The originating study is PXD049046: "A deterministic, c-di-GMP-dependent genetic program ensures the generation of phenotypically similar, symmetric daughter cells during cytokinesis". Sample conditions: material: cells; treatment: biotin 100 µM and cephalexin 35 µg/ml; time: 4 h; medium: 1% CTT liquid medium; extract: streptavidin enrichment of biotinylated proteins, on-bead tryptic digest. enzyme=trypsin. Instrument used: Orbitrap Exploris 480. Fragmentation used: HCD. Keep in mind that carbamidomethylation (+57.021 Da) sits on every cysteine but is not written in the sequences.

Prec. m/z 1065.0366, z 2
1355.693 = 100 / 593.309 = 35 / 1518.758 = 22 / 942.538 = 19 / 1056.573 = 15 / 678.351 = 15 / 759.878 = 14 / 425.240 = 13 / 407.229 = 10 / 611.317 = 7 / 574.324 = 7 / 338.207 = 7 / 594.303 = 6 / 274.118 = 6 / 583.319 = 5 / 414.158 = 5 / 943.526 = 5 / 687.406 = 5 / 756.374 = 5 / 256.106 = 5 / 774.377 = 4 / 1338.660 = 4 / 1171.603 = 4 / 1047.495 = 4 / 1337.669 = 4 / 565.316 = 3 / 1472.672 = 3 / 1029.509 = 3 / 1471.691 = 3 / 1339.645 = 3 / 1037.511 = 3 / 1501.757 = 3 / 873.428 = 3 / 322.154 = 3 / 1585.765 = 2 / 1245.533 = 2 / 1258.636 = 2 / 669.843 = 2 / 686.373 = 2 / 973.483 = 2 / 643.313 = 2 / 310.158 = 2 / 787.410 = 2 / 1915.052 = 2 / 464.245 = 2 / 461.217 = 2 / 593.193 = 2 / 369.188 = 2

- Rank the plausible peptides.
  * [-17.0265]-QILSWYPSDNPGTLTNLAR, 99%

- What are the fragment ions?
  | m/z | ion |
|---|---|
| 1355.693 | y13 |
| 593.309 | b5-18 |
| 1518.758 | y14 |
| 942.538 | y9 |
| 1056.573 | y10 |
| 678.351 | y13^2+ |
| 759.878 | y14^2+ |
| 425.240 | b4 |
| 407.229 | b4-18 |
| 611.317 | b5 |
| 574.324 | y5 |
| 338.207 | b3 |
| 594.303 | b5-17 |
| 274.118 | SW internal |
| 583.319 | a5 |
| 414.158 | PSDN internal |
| 687.406 | y6 |
| 756.374 | b6-18 |
| 256.106 | SW-18 internal |
| 774.377 | b6 |
| 1338.660 | y13-17 |
| 1171.603 | y11 |
| 1337.669 | y13-18 |
| 1501.757 | y14-17 |
| 1258.636 | y12 |
| 669.843 | y13-17^2+ |

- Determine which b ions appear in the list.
  b3, b4, b5 and b6.

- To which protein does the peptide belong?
  fructose-bisphosphate aldolase (HNV28_13145, A0A7Y4MRA6), residues 9 to 27 (not unique: other genes encoding it, 1).

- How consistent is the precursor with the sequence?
  Theory gives m/z 1065.0367; the error is then -0.1 ppm.